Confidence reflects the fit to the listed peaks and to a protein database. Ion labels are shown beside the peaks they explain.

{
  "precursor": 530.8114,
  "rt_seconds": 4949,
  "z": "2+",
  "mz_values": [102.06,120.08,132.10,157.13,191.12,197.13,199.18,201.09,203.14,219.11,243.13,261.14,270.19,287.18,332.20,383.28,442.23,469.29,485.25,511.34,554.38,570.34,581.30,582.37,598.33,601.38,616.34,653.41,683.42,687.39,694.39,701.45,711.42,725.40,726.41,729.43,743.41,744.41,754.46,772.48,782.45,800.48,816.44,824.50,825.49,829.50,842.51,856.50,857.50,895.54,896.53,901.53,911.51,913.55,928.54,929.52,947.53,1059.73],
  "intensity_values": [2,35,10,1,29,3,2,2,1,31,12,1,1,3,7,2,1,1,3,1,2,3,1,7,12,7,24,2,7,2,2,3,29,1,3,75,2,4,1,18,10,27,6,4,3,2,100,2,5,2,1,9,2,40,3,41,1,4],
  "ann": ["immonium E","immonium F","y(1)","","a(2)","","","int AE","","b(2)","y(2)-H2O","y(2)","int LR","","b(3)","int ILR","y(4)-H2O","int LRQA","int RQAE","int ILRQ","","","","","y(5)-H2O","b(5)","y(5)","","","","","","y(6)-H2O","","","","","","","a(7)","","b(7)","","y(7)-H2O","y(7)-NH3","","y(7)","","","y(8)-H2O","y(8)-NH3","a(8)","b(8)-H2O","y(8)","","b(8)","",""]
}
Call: FAILRQAEL (99%)
Chemical formula: C49H81N13O13; Calculated monoisotopic mass: 1059.6077 Da; Protein match: Small subunit processome component 20 homolog (UTP20, O75691); Residues: 676-684; Organism: Homo sapiens; Observed mass: 1059.608 Da; Order not fixed by the main ion series: Q6-A7

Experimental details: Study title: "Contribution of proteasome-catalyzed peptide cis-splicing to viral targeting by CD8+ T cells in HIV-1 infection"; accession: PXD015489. Sampled organism(s): Homo sapiens. The peptides were not produced by a protease digestion step. MS/MS acquired on Orbitrap Fusion Lumos.